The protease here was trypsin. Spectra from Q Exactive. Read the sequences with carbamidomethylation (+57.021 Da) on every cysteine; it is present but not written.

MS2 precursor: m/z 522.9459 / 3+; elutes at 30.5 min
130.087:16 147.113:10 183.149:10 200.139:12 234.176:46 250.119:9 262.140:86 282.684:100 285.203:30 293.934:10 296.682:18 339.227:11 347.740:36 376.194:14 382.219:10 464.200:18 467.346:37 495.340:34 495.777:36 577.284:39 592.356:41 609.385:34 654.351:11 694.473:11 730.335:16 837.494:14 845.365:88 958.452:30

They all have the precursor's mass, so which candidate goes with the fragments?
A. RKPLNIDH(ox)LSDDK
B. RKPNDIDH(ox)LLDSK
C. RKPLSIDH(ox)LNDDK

A, that is, RKPLNIDH(ox)LSDDK. Matched b and y ion counts: 12 for A, 2 for B and 4 for C.

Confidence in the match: 90%
Peak annotations: 845.365 y7, 262.140 y2, 592.356 b5-NH3, 577.284 y5, 467.346 a4, 495.777 b8²⁺, 609.385 b5, 495.340 b4, 285.203 b2, 958.452 y8, 464.200 y4, 296.682 b5-NH3²⁺, 730.335 y6, 130.087 y1-NH3, 837.494 b7, 147.113 y1